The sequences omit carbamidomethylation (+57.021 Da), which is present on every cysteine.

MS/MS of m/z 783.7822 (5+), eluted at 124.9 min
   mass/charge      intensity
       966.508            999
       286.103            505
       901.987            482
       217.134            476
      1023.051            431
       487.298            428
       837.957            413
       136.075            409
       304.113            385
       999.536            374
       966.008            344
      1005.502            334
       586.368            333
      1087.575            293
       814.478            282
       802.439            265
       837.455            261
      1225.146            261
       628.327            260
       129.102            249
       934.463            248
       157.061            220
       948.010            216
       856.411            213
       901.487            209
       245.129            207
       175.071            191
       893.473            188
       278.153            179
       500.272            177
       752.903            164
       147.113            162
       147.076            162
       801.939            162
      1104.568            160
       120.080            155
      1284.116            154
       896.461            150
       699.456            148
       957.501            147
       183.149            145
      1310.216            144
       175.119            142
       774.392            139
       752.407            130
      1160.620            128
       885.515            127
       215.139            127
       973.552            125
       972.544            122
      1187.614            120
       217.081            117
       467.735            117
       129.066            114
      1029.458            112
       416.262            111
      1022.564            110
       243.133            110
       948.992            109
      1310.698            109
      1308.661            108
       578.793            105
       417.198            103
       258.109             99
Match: VREFSVTDAVPFPISLVWNHDSEETEGVHEVFSR
Chance of being right: 60%
Neutral mass: 3913.875 Da
Peaks accounted for: 120.080 (b2-NH3++), 175.119 (y1+), 467.735 (b8++), 774.392 (y6+), 856.411 (y22+++), 934.463 (b8+), 1005.502 (b9+), 1022.564 (b18++), 1029.458 (y17++), 1104.568 (b10+), 1284.116 (y22++)
Likely co-fragmented peptide: MLPTIIADNAGYDSADLVAQLR (3+), giving 416.262 (y3+), 487.298 (y4+), 586.368 (y5+), 699.456 (y6+), 814.478 (y7+), 885.515 (y8+), 972.544 (y9+), 1087.575 (y10+)

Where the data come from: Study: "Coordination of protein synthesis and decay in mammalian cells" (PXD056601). Sample origin: Mus musculus. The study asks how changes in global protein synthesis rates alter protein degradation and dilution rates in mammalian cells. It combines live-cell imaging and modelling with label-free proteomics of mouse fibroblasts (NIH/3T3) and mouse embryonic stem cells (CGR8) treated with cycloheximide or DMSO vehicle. The protease here was trypsin. Peptides were fragmented with HCD and the spectra were recorded on Orbitrap Exploris 480.